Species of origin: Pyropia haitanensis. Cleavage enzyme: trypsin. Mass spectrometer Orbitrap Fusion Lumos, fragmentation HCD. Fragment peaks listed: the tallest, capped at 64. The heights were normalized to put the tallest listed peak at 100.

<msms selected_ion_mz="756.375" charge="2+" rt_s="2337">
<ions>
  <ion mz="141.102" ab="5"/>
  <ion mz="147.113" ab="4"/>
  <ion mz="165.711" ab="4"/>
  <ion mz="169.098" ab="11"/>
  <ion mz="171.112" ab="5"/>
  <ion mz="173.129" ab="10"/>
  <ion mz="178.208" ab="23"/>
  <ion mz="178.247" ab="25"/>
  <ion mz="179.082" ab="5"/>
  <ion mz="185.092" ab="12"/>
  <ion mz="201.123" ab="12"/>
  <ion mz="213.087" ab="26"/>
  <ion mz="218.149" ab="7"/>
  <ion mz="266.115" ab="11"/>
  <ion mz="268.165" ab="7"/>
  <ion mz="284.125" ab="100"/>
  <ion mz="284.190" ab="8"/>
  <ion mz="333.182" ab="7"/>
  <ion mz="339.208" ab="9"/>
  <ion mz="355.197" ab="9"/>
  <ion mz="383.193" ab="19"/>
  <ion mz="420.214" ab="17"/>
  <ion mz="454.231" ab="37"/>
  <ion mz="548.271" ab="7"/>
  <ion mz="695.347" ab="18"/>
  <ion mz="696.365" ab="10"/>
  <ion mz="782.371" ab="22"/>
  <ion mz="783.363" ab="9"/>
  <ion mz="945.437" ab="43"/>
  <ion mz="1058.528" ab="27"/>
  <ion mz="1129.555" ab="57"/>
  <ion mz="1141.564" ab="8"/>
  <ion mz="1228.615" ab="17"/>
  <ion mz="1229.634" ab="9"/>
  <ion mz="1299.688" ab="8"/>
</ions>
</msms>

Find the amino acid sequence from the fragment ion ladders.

The 2+ precursor at m/z 756.375 corresponds to a neutral mass of 1510.735 Da.

Take water plus a proton (19.018) as the start and read the y series from the C-terminus:
y1 147.113: +128.095 = K
y2 218.149: +71.036 = A
y3 333.182: +115.033 = D
y4 420.214: +87.032 = S
y5 548.271: +128.057 = Q
y6 695.347: +147.076 = F
y7 782.371: +87.024 = S
y8 945.437: +163.066 = Y
y9 1058.528: +113.091 = L/I
y10 1129.555: +71.027 = A
y11 1228.615: +99.060 = V
Gap from the last y ion to MH+: 283.13 = a mass that would fit P + W

Here is the b series, read from the N-terminus and starting from a proton (1.007):
b2 213.087: +212.080 = a mass that would fit D + P
b3 284.125: +71.038 = A
b4 383.193: +99.068 = V
b5 454.231: +71.038 = A

Combined: [212.080 Da]AVALYSFQSDAK. These steps give only the mass of each gap. L = Leu or Ile.

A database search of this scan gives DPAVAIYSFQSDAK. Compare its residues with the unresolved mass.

- DP: calculated 212.080, observed 212.080
The peptide's calculated mass is 1510.730 Da.

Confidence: 99%
Fragment assignments: b3 284.125, y10 1129.555, y8 945.437, b5 454.231, y9 1058.528, b2 213.087, y7 782.371, b4 383.193, y6 695.347, y4 420.214, y11 1228.615, a2 185.092, y2-NH3 201.123, b3-H2O 266.115, int PA 169.098, a4 355.197, y3 333.182, int PAV 268.165, y2 218.149, y5 548.271, int PA-CO 141.102, int AV 171.112, y1 147.113